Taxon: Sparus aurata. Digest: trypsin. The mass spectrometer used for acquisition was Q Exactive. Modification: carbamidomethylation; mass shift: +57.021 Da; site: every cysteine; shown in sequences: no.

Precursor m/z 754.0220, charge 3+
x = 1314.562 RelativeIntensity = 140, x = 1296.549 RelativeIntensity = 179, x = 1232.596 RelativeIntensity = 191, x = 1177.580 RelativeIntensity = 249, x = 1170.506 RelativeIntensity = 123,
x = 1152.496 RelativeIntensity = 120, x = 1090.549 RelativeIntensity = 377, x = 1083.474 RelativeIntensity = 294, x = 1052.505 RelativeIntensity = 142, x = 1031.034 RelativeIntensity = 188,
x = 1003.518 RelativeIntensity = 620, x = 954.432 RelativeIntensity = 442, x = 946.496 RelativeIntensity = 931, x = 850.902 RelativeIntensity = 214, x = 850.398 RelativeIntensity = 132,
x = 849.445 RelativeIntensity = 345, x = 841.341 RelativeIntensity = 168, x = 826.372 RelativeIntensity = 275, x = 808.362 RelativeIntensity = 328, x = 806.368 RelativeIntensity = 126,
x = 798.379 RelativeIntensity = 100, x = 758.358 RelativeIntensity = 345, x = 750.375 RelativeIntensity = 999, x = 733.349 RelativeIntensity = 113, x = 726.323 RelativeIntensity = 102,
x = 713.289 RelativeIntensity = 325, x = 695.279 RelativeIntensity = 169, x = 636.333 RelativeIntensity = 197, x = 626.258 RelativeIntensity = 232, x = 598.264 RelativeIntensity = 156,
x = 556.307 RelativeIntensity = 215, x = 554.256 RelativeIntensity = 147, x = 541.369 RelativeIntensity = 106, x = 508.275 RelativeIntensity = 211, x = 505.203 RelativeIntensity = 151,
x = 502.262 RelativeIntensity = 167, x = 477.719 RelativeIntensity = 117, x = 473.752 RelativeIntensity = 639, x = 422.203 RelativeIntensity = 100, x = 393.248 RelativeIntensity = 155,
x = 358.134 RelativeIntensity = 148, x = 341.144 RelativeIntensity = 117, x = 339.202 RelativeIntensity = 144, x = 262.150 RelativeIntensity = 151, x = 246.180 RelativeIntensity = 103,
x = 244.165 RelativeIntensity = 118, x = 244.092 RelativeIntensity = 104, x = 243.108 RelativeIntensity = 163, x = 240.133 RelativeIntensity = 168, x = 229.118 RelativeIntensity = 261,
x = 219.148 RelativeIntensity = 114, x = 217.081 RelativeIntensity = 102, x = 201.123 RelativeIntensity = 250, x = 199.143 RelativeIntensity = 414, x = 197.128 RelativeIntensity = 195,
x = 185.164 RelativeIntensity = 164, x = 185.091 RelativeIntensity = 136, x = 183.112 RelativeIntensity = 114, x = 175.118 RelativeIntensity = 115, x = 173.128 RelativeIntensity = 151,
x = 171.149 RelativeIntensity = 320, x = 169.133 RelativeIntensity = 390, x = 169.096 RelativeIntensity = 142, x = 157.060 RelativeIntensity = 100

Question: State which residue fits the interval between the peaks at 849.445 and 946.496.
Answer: The observed gap, 97.051, agrees with the residue mass of proline (P), 97.053.

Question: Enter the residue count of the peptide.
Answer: Length: 20 residues.

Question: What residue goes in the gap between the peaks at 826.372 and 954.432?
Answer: They sit 128.060 apart, and that matches glutamine (Q) (residue mass 128.059).

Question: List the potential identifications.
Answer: LDMEHSLQESSGPVNQDFVK (prob. 0.99)

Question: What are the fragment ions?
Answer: y3(2+) (197.128), a2 (201.123), int. ES (217.081), b2 (229.118), int. NQ (243.108), int. QD (244.092), y2 (246.180), int. NQD (358.134), y3 (393.248), y8(2+) (473.752), b8(2+) (477.719), y9(2+) (502.262), int. NQDF (505.203), y4 (508.275), int. PVNQD (554.256), a5 (598.264), b5 (626.258), y5 (636.333), b6-18 (695.279), b6 (713.289), y6-17 (733.349), y6 (750.375), a7 (798.379), b7-18 (808.362), b7 (826.372), y7 (849.445), y8 (946.496), b8 (954.432), y9 (1003.518), b9 (1083.474), y10 (1090.549), b10-18 (1152.496), b10 (1170.506), y11 (1177.580), b12-18 (1296.549), b12 (1314.562)

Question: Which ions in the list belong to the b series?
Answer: b2, b5, b6, b7, b8, b9, b10 and b12.